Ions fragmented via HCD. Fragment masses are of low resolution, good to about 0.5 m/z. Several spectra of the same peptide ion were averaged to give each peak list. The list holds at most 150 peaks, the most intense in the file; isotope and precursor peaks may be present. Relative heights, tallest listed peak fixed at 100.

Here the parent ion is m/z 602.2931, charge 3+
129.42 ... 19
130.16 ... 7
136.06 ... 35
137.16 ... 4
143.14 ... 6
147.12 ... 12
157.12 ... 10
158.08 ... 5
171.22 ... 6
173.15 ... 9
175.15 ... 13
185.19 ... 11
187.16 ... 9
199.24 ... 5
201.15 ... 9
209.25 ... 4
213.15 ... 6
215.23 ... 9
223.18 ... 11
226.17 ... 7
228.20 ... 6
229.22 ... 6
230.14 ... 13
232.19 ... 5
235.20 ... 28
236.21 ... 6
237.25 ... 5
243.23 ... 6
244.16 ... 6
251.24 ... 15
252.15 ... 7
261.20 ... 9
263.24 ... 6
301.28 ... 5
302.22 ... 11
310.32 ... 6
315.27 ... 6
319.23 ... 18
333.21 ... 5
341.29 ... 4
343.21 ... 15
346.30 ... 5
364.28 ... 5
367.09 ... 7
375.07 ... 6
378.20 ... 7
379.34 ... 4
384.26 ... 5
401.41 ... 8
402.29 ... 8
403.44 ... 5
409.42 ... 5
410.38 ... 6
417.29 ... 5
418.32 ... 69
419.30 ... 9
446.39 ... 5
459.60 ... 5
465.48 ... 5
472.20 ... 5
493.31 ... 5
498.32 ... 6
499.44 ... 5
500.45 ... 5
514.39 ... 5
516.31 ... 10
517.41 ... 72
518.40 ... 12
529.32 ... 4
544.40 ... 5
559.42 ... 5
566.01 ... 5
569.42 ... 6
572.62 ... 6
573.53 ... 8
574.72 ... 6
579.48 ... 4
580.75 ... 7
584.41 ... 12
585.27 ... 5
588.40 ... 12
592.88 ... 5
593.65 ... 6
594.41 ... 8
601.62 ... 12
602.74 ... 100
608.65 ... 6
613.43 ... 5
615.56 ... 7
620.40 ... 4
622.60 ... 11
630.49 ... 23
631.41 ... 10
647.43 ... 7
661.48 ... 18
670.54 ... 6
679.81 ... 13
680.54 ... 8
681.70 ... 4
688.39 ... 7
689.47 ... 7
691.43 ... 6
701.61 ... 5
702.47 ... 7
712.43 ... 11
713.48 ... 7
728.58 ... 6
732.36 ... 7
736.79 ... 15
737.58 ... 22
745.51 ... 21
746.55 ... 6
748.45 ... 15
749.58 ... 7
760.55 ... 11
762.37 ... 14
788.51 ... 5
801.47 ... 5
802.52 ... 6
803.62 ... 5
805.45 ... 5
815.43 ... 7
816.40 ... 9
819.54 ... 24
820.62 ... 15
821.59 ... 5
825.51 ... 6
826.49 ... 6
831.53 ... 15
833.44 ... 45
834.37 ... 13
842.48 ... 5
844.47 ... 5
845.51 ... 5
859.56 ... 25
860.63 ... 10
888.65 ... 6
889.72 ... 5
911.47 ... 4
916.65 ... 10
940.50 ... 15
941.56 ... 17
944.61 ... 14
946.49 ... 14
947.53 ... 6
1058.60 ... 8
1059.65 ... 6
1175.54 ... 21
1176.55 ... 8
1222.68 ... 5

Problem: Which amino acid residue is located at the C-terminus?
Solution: It is arginine (R).

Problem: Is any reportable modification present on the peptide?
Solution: No, none.

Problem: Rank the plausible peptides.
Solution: TYHNMDAINDLVVSGR - 99%

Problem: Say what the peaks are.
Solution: 517.41 is y(5); 418.32 is y(4); 833.44 is b(7); 136.06 is immonium Y; 859.56 is y(8); 630.49 is y(6); 1175.54 is b(10); 745.51 is y(7); 319.23 is y(3); 762.37 is b(6); 946.49 is b(8); 834.37 is b(7) M+1; 175.15 is y(1); 518.40 is y(5) M+1; 588.40 is b(10)++; 302.22 is y(3)-NH3; 516.31 is b(4); 860.63 is y(8) M+1; 631.41 is y(6) M+1; 215.23 is y(2)-NH3; 419.30 is y(4) M+1; 402.29 is b(3); 1176.55 is b(10) M+1; 815.43 is b(7)-H2O; 647.43 is b(5); 702.47 is y(13)++; 498.32 is b(4)-H2O; 947.53 is b(8) M+1; 746.55 is y(7) M+1; 384.26 is b(3)-H2O; 417.29 is b(7)++; 232.19 is y(2); 613.43 is y(6)-NH3; 301.28 is y(3)-H2O

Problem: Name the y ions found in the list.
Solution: y1, y2, y3, y4, y5, y6, y7, y8 and y13.

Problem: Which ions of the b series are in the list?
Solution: b3, b4, b5, b6, b7, b8 and b10.

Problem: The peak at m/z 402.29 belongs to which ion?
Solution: The peak at m/z 402.29 is b(3): the first 3 residues (TYH), charge 1+.